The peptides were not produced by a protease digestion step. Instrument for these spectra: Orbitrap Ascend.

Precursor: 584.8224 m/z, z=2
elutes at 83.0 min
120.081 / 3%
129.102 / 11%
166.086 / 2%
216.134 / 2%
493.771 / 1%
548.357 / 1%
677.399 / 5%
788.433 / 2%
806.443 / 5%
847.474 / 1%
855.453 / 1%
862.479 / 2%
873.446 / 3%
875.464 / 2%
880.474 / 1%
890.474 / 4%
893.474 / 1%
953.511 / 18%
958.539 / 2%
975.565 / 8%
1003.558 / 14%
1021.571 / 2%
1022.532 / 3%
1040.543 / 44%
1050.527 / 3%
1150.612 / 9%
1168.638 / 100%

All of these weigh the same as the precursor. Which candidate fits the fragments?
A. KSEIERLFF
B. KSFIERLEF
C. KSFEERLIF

C, that is, KSFEERLIF. Compare the matched b and y ions: 5 for A, 6 for B and 9 for C.

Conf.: 99%
Fragment ions: p+ 1168.638, y8+ 1040.543, y7+ 953.511, b8+ 1003.558, a8+ 975.565, y6+ 806.443, y5+ 677.399, b7+ 890.474, immonium F 120.081, y8-H2O+ 1022.532, b7-NH3+ 873.446, a7+ 862.479, y6-H2O+ 788.433, y1+ 166.086, b2+ 216.134, b8-NH3++ 493.771, y4+ 548.357